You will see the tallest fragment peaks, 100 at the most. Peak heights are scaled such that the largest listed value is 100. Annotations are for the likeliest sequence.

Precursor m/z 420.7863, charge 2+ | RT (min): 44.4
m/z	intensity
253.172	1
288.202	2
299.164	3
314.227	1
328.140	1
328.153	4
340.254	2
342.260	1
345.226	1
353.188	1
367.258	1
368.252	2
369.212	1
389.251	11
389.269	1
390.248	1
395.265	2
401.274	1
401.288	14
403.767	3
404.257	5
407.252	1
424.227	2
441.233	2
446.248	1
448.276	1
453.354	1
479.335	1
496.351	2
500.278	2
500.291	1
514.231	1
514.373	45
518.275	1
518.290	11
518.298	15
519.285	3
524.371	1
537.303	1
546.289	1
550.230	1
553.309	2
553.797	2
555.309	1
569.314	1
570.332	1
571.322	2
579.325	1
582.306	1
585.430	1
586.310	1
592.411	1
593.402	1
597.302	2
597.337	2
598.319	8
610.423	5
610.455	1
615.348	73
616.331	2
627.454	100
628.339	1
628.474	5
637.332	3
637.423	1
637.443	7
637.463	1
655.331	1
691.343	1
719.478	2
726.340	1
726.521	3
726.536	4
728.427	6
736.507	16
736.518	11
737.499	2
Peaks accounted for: 288.202 -> y2 +IR; 401.288 -> y3 +L; 514.373 -> y4 +L; 627.454 -> y5 +L; 314.227 -> y5^2; 726.521 -> y6 +V; 610.423 -> y5-NH3
Call: NVLLLIR
Estimated confidence: near certain
Modifications: none
Formula: C39H73N11O9
Calculated mass: 839.5593 Da
Error: -1.5 ppm
Bond coverage: 5 of 6
Species: Chryseobacterium nematophagum
Neutral mass: 839.558 Da

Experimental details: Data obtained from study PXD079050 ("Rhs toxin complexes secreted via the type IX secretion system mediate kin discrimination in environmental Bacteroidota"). The biological source of the sample is Chryseobacterium nematophagum. Sample details: material: culture supernatant (secreted proteins); time: overnight culture; extract: TCA precipitation. Protein digestion was performed with trypsin. The peptides were measured on timsTOF HT.